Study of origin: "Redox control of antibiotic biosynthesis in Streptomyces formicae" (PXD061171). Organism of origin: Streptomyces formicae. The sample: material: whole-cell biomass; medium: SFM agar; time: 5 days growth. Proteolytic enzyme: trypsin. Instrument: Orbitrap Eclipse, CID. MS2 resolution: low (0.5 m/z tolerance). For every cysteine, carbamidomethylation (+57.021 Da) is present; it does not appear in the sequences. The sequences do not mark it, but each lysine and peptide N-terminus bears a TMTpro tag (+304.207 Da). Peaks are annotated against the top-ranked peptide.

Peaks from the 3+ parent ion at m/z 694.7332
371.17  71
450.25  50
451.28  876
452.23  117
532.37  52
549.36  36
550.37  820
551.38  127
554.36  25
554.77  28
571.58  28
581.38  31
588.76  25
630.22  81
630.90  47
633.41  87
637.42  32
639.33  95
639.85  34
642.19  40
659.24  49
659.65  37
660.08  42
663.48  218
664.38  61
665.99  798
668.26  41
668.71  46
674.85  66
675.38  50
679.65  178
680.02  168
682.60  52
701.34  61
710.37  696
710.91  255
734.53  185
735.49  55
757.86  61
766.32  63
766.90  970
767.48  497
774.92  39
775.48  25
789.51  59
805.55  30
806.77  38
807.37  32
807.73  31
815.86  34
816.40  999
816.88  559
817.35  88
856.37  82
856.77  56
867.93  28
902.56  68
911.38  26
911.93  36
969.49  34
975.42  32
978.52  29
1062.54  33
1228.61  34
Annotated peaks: 451.28 [y(1)], 550.37 [y(2)], 663.48 [y(3)], 734.53 [y(4)], 805.55 [y(5)], 789.51 [b(5)], 902.56 [b(6)], 1062.54 [b(7)], 588.76 [b(9)++], 639.33 [b(10)++], 674.85 [b(11)++], 710.37 [b(12)++], 766.90 [b(13)++], 816.40 [b(14)++], 630.22 [b(10)-H2O++], 665.99 [b(11)-H2O++], 452.23 [y(1) M+1], 551.38 [y(2) M+1], 664.38 [y(3) M+1], 735.49 [y(4) M+1]
Best hit: GEQAVLCGGTAALVK
Posterior probability: 0.99
Modifications: only the fixed ones
Chemical formula: C78[13C]14H158N20[15N]4O27S
Calculated mass: 2081.1800 Da
Error: -1.1 ppm
Cleavages seen: 9 of 14
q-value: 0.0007
From protein: Ketol-acid reductoisomerase (NADP(+)) (ilvC, A0ABY3WLM2)
Position in protein: 194-208
Measured neutral mass: 2081.178 Da
Termini: one end was not made by the enzyme
Order taken from the database: G1-V5